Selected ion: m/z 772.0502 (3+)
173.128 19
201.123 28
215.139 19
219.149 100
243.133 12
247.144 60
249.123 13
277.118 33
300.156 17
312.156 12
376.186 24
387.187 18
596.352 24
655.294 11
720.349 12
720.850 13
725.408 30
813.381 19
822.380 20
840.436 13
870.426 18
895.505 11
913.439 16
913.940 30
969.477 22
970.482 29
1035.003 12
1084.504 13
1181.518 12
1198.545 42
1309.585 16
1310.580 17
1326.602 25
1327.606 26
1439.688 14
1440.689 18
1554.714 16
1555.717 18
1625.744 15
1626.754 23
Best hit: VFEISLADLQNDEDQFFRK (0.99)
Formula: C104H156N26O34 | Calculated monoisotopic mass: 2313.1277 Da | Precursor mass error: +0.5 ppm | Bonds covered: 12 of 18
What each peak is: 725.408 [y5], 840.436 [y6], 969.477 [y7], 1084.504 [y8], 1198.545 [y9], 1326.602 [y10], 1439.688 [y11], 720.349 [y11 2+], 1554.714 [y12], 1625.744 [y13], 813.381 [y13 2+], 913.439 [y15 2+], 247.144 [b2], 376.186 [b3], 1181.518 [y9-NH3], 1309.585 [y10-NH3], 655.294 [y10-NH3 2+], 219.149 [a2], 173.128 [int(IS-CO)], 201.123 [int(IS)], 215.139 [int(EI-CO)], 243.133 [int(EI)], 249.123 [int(FE-CO)], 277.118 [int(FE)], 300.156 [int(LAD)], 387.187 [int(SLAD)], 720.850 [y11 2+ isotope], 913.940 [y15 2+ isotope], 1310.580 [y10-NH3 isotope], 1327.606 [y10 isotope], 1440.689 [y11 isotope], 1555.717 [y12 isotope], 1626.754 [y13 isotope]

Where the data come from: Digestion protease: trypsin. Recorded with HCD fragmentation (instrument: Orbitrap Fusion).